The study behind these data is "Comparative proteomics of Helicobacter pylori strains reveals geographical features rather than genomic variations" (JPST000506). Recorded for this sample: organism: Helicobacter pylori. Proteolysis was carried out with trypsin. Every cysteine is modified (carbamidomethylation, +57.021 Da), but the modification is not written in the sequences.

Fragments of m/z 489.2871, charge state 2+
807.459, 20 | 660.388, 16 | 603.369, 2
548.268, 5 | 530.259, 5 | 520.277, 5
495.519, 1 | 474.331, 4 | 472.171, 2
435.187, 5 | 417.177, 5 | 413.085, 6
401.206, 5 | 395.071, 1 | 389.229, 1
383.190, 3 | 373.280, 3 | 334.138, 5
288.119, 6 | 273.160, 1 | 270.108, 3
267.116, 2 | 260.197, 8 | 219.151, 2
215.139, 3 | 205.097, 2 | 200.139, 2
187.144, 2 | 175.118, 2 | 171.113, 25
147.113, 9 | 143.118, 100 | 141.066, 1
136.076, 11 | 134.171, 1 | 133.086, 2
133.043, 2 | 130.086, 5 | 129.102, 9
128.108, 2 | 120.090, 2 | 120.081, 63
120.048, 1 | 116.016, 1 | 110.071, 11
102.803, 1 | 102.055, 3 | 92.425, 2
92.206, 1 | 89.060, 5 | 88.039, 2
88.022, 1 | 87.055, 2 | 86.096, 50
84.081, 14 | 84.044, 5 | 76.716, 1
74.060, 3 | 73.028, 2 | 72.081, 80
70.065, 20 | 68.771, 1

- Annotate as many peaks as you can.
  147.11 (y_1), 260.20 (y_2), 373.28 (y_3), 474.33 (y_4), 603.37 (y_5), 660.39 (y_6), 807.46 (y_7), 171.11 (b_2), 129.10 (y_1-18), 130.09 (y_1-17), 143.12 (a_2), 187.14 (TL-28 internal), 205.10 (FG internal), 215.14 (TL internal), 270.11 (GET-18 internal), 288.12 (GET internal), 334.14 (FGE internal), 435.19 (FGET internal), 72.08 (V immonium), 74.06 (T immonium), 84.04 (E-18 immonium), 84.08 (K-17 immonium), 86.10 (L/I immonium), 102.06 (E immonium), 120.08 (F immonium)

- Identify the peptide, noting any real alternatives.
  AVFGETLIK (99%)

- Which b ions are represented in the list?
  b2.

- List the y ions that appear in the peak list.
  y1, y2, y3, y4, y5, y6 and y7.